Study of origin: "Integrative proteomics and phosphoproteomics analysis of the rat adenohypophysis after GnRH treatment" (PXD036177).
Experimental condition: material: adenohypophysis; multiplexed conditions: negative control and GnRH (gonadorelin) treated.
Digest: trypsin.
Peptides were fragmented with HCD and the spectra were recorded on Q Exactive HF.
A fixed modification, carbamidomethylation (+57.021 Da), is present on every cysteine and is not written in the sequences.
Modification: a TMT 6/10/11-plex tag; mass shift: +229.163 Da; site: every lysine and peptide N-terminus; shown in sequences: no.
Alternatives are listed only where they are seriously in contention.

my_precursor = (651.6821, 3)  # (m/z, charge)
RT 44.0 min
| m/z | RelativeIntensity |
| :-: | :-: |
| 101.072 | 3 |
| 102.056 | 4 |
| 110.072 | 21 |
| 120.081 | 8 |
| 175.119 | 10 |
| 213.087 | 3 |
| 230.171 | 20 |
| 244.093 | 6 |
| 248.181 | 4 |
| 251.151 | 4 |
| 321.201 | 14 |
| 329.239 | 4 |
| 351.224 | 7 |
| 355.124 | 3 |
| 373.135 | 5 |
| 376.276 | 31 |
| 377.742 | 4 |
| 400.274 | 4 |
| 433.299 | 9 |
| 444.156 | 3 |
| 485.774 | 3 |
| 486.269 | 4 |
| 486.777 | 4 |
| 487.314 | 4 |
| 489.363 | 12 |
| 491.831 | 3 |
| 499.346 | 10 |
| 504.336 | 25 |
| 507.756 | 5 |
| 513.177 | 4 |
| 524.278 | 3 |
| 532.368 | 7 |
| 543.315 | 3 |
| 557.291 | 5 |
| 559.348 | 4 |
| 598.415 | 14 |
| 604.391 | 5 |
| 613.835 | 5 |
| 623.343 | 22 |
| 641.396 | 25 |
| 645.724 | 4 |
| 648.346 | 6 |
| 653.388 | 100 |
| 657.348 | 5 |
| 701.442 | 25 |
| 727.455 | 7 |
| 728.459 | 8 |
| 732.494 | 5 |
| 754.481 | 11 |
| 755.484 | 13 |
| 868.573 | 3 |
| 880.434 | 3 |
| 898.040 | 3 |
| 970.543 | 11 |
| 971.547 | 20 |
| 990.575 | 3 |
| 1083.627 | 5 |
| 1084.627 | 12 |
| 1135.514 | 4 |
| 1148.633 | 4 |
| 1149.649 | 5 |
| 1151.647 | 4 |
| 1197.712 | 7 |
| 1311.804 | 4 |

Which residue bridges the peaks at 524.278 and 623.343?
Subtraction gives 99.065, which matches the residue mass of valine (V) (99.068).

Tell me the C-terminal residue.
That is lysine (K).

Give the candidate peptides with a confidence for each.
M[Oxidation]FVPCGESVPDLK
Assignment confidence: 99%
Next best: -

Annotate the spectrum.
102.056 immonium E
120.081 immonium F
230.171 cleaved tag
351.224 y4^2+
376.276 y1
489.363 y2
524.278 b2
559.348 b3-CH4SO
604.391 y3
623.343 b3
701.442 y4
880.434 b5
1135.514 b8-H2O
Probable co-eluting peptide: VAVVEQDLIIHQK [z=3] - b3 499.346, y2 504.336, b4 598.415, y3 641.396, b5 727.455, y4 754.481, b7 970.543, b8 1083.627